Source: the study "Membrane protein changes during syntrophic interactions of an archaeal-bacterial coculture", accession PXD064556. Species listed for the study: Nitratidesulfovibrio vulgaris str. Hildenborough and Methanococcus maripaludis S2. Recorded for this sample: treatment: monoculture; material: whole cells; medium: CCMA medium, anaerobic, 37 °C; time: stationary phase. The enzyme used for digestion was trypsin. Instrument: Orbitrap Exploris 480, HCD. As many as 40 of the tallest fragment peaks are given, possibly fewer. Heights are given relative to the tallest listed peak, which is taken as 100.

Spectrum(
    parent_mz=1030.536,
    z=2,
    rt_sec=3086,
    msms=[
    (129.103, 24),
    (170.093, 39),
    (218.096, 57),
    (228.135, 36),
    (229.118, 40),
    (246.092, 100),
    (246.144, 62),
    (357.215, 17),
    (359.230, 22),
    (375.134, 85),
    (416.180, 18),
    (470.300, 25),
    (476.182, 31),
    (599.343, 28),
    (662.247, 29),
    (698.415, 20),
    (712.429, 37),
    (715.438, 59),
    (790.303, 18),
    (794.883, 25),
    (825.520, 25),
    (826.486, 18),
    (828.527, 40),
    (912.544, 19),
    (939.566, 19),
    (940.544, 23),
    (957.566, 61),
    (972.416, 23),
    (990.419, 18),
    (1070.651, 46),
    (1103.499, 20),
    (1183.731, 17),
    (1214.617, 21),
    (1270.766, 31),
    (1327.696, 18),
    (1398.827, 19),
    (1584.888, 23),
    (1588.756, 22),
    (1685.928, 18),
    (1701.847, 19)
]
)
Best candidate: NMETGEQSLIELKDILNI
How sure: firm, 99%
Elemental formula: C88H150N22O32S; Calculated mass: 2059.0507 Da; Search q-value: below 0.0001; Observed mass: 2059.057 Da
Annotated peaks: a(2) 218.096, y(2)-H2O 228.135, y(2)-NH3 229.118, b(2) 246.092, y(2) 246.144, internal LKD 357.215, y(3) 359.230, b(3) 375.134, internal TGEQ 416.180, internal LKDI 470.300, b(4) 476.182, b(6) 662.247, y(6)-NH3 698.415, y(6) 715.438, b(7) 790.303, b(14)++ 794.883, y(7) 828.527, y(8)-NH3 940.544, y(8) 957.566, b(9)-H2O 972.416, b(9) 990.419, y(9) 1070.651, b(10) 1103.499, y(10) 1183.731, y(11) 1270.766, y(12) 1398.827, y(14) 1584.888, b(14) 1588.756, y(15) 1685.928, b(15) 1701.847